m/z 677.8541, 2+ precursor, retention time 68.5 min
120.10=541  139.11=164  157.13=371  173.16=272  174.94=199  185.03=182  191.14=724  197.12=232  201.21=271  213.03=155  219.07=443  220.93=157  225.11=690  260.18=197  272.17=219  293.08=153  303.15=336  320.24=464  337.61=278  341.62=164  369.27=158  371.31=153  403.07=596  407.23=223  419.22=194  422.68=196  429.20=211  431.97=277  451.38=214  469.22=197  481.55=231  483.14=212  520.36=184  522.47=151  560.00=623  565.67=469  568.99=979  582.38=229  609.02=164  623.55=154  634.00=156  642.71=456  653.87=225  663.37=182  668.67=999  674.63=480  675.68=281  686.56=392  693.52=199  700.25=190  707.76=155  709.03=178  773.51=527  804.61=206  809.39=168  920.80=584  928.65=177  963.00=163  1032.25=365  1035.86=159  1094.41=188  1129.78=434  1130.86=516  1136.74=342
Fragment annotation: {"immonium F": 120.10, "y1-H2O": 157.13, "y1": 174.94, "a2": 191.14, "b2-H2O": 201.21, "b2": 219.07, "y2": 303.15, "b3": 320.24, "a4": 407.23, "y9++": 568.99, "b5": 582.38, "y10++": 642.71, "b6-H2O": 663.37, "precursor-H2O++": 668.67, "y5": 674.63, "y6": 773.51, "y7": 920.80, "y8": 1035.86, "y9": 1136.74}
Possible peptides:
* AFTDFVEELKR, high, 99%
Modifications: none | Theoretical neutral mass: 1353.6929 Da | Share of listed intensity explained: 43%

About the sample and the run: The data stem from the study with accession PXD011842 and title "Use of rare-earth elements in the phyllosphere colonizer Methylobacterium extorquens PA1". Species of origin: Methylorubrum extorquens PA1. Recorded for this sample: strain: PA1; material: bacterial cells. Peptides were produced with trypsin as the protease. Run on Orbitrap Fusion, fragmented with HCD. Fragment tolerance: 0.5 m/z.